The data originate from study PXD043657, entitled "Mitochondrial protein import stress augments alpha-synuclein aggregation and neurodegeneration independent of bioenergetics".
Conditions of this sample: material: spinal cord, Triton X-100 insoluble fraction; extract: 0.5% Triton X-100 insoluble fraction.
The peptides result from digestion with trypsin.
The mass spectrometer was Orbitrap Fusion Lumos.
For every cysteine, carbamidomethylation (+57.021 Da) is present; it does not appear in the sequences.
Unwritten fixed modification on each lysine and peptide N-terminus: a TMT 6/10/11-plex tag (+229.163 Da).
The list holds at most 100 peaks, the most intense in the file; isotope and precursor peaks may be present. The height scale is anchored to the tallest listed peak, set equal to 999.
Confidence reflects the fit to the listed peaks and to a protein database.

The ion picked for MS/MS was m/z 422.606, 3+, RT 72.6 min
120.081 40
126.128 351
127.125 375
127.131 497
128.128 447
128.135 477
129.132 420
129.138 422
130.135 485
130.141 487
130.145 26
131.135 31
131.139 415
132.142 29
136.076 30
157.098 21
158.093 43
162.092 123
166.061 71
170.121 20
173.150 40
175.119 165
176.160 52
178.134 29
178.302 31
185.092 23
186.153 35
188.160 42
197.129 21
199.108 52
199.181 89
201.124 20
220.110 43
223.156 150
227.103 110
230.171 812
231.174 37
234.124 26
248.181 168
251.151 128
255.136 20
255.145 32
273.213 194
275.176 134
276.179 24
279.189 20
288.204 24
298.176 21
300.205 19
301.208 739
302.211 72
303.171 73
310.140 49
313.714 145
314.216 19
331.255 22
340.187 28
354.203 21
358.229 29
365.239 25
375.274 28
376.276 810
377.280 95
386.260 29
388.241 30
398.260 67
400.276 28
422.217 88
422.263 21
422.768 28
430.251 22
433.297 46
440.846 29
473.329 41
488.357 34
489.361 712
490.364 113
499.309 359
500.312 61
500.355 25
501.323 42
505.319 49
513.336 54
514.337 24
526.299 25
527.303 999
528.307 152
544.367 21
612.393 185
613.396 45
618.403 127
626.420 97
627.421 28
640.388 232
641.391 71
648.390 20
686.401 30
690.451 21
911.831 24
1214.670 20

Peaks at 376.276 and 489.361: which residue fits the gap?
Gap of 113.085 observed, consistent with residue mass 113.084 for leucine or isoleucine (L/I).

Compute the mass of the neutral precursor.
In daltons, 1264.796, from (m/z − 1.00728) × 3.

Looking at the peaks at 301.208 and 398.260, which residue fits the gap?
gap=97.052; residue=proline (P); residue mass=97.053

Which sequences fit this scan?
APEIHLK
Probability correct: 95%

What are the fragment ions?
527.30 [b3] | 230.17 [intact tag] | 376.28 [y1] | 301.21 [b1] | 489.36 [y2] | 127.13 [reporter ion] | 130.14 [reporter ion] | 130.14 [reporter ion] | 128.14 [reporter ion] | 128.13 [reporter ion] | 129.14 [reporter ion] | 129.13 [reporter ion] | 131.14 [reporter ion] | 127.13 [reporter ion] | 499.31 [a3] | 126.13 [reporter ion] | 640.39 [b4] | 273.21 [a1] | 612.39 [a4] | 528.31 [b3 isotope] | 223.16 [int. IH-CO] | 313.71 [y3++] | 251.15 [int. IH] | 490.36 [y2 isotope] | 227.10 [int. PE] | 626.42 [y3] | 377.28 [y1 isotope] | 302.21 [b1 isotope] | 641.39 [b4 isotope] | 398.26 [b2] | 500.31 [a3 isotope] | 199.11 [int. PE-CO] | 613.40 [a4 isotope] | 231.17 [intact tag isotope] | 131.14 [reporter ion] | 132.14 [reporter ion isotope] | 340.19 [int. PEI] | 627.42 [y3 isotope] | 130.15 [reporter ion] | 314.22 [y3++ isotope]

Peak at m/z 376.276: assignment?
That's y1 at m/z 376.276, in other words the last residue (K), charge 1+.

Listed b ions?
b1, b2, b3 and b4.